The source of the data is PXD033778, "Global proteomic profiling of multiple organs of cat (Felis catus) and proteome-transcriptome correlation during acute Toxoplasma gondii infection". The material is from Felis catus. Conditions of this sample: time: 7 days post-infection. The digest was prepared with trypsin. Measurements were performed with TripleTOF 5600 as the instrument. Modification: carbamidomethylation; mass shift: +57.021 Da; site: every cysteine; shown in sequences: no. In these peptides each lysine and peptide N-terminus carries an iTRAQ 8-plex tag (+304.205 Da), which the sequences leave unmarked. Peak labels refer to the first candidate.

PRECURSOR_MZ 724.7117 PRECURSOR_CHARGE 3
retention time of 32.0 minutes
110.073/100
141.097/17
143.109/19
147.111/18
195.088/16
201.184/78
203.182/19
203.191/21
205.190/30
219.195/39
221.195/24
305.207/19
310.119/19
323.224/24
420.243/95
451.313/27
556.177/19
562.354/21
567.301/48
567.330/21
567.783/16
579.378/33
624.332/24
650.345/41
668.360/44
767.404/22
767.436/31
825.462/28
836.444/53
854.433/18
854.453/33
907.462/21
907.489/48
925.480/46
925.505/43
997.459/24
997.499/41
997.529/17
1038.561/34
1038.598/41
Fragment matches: y1 +K at 451.31 | y2 +Q at 579.38 | y4 +MD at 825.46 | y6 +GD at 997.50 | y7++ +H at 567.78 | y8++ +L at 624.33 | b1 +D at 420.24 | b2 +F at 567.30 | b3 +T at 668.36 | b4 +V at 767.44 | b5 +S at 854.45 | b6 +A at 925.51 | b7 +L at 1038.56 | y2-NH3 at 562.35 | b3-H2O at 650.35 | b5-H2O at 836.44 | b6-H2O at 907.49 | internal-HG at 195.09 | internal-HGD at 310.12 | imm(H) at 110.07
Potential peptides:
1. DFTVSALHGDMDQK (prob. 0.99)
PTMs: only the fixed ones
Formula: C80[13C]14H150N24[15N]2O30S
Theoretical neutral mass: 2171.1142 Da
Precursor error: -0.4 ppm
Intensity explained: 60%
Bonds covered: 11 of 13
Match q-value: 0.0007
From protein: RNA helicase (EIF4A2, A0ABI7ZCN2)
Observed mass: 2171.113 Da